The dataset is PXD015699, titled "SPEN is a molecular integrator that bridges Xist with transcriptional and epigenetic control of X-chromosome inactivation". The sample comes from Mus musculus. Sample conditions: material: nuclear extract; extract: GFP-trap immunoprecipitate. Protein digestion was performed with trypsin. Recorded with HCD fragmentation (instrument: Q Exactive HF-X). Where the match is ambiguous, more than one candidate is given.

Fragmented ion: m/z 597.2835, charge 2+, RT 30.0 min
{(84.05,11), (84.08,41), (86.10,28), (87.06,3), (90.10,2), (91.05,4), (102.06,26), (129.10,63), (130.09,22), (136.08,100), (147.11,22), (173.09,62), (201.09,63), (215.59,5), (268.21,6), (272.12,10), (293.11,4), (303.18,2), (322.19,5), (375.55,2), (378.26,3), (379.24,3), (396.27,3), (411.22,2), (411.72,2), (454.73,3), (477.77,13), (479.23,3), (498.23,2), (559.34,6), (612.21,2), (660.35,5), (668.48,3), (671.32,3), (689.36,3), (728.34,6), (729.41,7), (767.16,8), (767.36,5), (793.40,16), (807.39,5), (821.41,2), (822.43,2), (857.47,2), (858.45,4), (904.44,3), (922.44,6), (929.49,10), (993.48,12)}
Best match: AEAESM[Oxidation]YQIK[Label:13C(6)15N(2)]
Reliability: 99%
Chemical formula: C44[13C]6H80N10[15N]2O19S
Intensity explained: 61%
Bonds covered: 6 of 9
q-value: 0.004
Observed mass: 1192.552 Da
Fragment assignments: 136.08 [immonium Y], 201.09 [b2], 173.09 [a2], 86.10 [immonium L/I], 102.06 [immonium E], 793.40 [y6], 993.48 [y8], 84.05 [immonium E-H2O], 272.12 [b3], 929.49 [y8-CH4SO], 729.41 [y6-CH4SO], 559.34 [y4], 268.21 [y2], 922.44 [y7], 858.45 [y7-CH4SO], 396.27 [y3], 904.44 [y7-H2O], 379.24 [y3-NH3], 378.26 [y3-H2O]